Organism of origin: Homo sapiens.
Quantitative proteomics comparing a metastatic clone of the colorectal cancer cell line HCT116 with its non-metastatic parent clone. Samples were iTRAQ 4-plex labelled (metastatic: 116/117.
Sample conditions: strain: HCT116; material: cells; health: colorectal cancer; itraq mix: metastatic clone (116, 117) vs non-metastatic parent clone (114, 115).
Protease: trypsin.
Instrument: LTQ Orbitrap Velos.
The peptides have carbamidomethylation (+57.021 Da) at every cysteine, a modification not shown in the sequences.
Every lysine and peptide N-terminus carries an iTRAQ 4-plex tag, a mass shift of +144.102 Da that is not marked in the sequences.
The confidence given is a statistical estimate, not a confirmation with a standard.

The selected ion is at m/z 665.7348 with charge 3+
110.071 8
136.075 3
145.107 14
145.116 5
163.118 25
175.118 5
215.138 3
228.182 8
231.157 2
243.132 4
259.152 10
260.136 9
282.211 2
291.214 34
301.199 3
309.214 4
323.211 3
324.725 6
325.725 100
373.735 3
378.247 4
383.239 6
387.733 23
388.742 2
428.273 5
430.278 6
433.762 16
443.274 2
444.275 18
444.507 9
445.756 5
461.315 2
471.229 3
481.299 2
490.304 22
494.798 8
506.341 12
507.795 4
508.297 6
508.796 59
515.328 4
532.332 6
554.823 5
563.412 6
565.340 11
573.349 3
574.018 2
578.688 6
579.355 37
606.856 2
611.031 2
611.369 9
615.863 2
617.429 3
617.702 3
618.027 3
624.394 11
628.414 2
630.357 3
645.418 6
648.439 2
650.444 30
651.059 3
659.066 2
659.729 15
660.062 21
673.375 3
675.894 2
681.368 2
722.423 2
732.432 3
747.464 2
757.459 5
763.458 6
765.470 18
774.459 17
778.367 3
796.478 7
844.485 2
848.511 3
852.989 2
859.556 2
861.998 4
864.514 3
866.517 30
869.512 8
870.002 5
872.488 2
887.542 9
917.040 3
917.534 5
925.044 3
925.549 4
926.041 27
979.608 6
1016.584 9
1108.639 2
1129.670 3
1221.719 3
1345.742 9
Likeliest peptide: DKLELEITDSKK
Match probability: 99%
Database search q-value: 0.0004; From protein: General vesicular transport factor p115 (USO1, O60763); Protein positions: 893-904; Protein's organism: Homo sapiens; Precursor neutral mass: 1994.183 Da
Peak annotations: whole tag 145.107 | internal IT 215.138 | internal LE 243.132 | b1 260.136 | y2++ 282.211 | y1 291.214 | b3++ 323.211 | y3++ 325.725 | y4++ 383.239 | b4++ 387.733 | y5++ 433.762 | b5++ 444.275 | y6-H2O++ 481.299 | y6++ 490.304 | b6++ 508.796 | internal KLE 515.328 | b2 532.332 | y7++ 554.823 | y2 563.412 | b7++ 565.340 | y11+++ 579.355 | b8-H2O++ 606.856 | y8++ 611.369 | b8++ 615.863 | internal KLEL 628.414 | b3 645.418 | y3 650.444 | precursor-H2O+++ 659.729 | precursor-NH3+++ 660.062 | b9++ 673.375 | y9++ 675.894 | y10++ 732.432 | y4-H2O 747.464 | y4 765.470 | b4 774.459 | b11-NH3++ 844.485 | y5-H2O 848.511 | b11++ 852.989 | a5 859.556 | y5 866.517 | b5 887.542 | y6 979.608 | b6 1016.584 | y7 1108.639 | b7 1129.670 | y8 1221.719 | b9 1345.742